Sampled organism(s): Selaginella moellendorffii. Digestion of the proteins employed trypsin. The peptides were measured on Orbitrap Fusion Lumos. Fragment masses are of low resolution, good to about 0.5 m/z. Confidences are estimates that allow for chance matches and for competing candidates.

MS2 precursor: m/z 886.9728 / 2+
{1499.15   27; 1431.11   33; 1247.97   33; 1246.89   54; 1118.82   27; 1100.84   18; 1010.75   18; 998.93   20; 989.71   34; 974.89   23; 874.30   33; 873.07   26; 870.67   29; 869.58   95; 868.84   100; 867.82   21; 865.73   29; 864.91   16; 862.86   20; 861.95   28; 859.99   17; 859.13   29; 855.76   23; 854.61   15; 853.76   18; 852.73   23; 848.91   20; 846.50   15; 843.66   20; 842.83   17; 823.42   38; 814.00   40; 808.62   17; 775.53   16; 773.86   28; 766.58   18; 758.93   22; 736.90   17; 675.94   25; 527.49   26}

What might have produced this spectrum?
KVDAIKETLENQEQK
Reliability: very high, 99%

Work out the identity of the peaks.
775.53 = y(6), 989.71 = y(8), 1118.82 = y(9), 1246.89 = y(10), 1431.11 = y(12), 773.86 = y(13)²⁺, 823.42 = y(14)²⁺, 527.49 = b(5), 998.93 = b(9), 1499.15 = b(13), 1100.84 = y(9)-H2O, 766.58 = b(7)-H2O, 867.82 = b(8)-H2O, 1247.97 = y(10) M+1

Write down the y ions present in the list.
y6, y8, y9, y10, y12, y13 and y14.

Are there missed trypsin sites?
2 skipped, after K1 and K6.

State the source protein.
RuBisCO large subunit-binding protein subunit beta, chloroplastic (SELMODRAFT_271545, D8SG19), residues 473 to 487; number of other genes with the same peptide: 1.

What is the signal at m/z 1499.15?
m/z 1499.15: b(13), the first 13 residues (KVDAIKETLENQE), charge 1+.